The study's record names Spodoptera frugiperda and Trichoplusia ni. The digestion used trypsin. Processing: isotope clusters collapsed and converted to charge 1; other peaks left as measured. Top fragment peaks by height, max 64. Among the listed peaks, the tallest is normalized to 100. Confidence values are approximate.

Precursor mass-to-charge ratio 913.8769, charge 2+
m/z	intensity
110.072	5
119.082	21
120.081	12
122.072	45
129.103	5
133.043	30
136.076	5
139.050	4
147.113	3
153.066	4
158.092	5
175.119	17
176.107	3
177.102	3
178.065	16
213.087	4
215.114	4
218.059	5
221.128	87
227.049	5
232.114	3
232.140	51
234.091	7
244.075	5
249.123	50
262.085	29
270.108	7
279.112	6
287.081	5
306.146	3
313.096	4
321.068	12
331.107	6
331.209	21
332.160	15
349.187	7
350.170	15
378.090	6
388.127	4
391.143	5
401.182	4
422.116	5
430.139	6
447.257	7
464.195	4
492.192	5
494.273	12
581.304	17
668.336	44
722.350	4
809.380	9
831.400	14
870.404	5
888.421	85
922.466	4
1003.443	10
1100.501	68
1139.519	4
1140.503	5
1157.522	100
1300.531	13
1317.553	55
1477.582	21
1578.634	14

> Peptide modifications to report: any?
Yes, modified as follows: carbamidomethylation on C4 and carbamidomethylation on C5.

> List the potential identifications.
1. TFTC[+57.0215]C[+57.0215]GPDGYSSYVGR [99%]

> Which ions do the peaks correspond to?
120.081 Imm-F, 133.043 Imm-C(cam), 136.076 Imm-Y, 158.092 y(1)-NH3, 175.119 y(1), 213.087 int(PD), 215.114 y(2)-NH3, 218.059 int(C[+57.0215]G), 221.128 a(2), 232.140 y(2), 234.091 int(TC[+57.0215]-CO), 244.075 int(TC[+57.0215]-H2O), 249.123 b(2), 262.085 int(TC[+57.0215]), 270.108 int(GPD), 321.068 int(C[+57.0215]C[+57.0215]), 331.209 y(3), 332.160 b(3)-H2O, 350.170 b(3), 378.090 int(C[+57.0215]C[+57.0215]G), 422.116 int(TC[+57.0215]C[+57.0215]), 430.139 int(C[+57.0215]GPD), 492.192 b(4)-H2O, 494.273 y(4), 581.304 y(5), 668.336 y(6), 831.400 y(7), 870.404 y(8)-H2O, 888.421 y(8), 1003.443 y(9), 1100.501 y(10), 1139.519 y(11)-H2O, 1140.503 y(11)-NH3, 1157.522 y(11), 1300.531 y(12)-NH3, 1317.553 y(12), 1477.582 y(13), 1578.634 y(14)

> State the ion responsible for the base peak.
The annotation at m/z 1157.522 is y(11), which stands for the last 11 residues (GPDGYSSYVGR), charge 1+.

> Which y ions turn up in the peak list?
y1, y2, y3, y4, y5, y6, y7, y8, y9, y10, y11, y12, y13 and y14.